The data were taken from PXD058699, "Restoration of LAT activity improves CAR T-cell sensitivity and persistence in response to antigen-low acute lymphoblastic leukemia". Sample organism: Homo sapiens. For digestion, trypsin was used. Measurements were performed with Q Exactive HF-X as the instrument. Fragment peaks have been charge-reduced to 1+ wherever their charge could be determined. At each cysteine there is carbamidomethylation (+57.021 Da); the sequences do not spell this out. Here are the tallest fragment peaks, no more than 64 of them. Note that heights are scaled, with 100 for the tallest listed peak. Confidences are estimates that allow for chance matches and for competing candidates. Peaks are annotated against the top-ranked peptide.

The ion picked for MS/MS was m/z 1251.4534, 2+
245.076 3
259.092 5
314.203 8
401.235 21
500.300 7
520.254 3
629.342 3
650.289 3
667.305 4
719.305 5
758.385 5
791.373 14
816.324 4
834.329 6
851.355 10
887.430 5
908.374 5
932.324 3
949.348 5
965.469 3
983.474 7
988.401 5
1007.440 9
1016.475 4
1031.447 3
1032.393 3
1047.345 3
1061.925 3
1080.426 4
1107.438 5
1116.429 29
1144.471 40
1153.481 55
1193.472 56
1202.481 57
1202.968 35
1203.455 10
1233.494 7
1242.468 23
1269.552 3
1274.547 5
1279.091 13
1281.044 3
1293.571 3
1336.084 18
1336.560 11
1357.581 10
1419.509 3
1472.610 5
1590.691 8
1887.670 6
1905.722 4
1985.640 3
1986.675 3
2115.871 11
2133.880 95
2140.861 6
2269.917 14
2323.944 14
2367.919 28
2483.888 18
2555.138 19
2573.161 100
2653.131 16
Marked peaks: 245.076 is b2+, 314.203 is y2+, 401.235 is y3+, 500.300 is y4+, 629.342 is y5+, 650.289 is b5+, 719.305 is b6-H3PO4+, 758.385 is y6+, 834.329 is b7-H3PO4+, 887.430 is y7+, 932.324 is b7+, 949.348 is b8-H3PO4+, 1016.475 is y8+, 1047.345 is b8+, 1080.426 is y17-H3PO4++, 1202.481 is parent-H3PO4++, 1242.468 is parent-H2O++, 1274.547 is y10+, 1357.581 is y11-H3PO4+, 1472.610 is y12-H3PO4+
Possible identities:
1) EDR[Label:13C(6)]ENS[Phospho]DDT[Phospho]EEEEEEVSYK[Label:2H(4)] [99%]
PTMs: a heavy SILAC label on R3, phosphorylation on S6, phosphorylation on T9 and a SILAC label on K19
Precursor error: -0.1 ppm
Share of listed intensity explained: 21%
Measured neutral mass: 2500.892 Da
Order not fixed by the main ion series: E1-D2, R3-N5, S6-D7, Y18-K19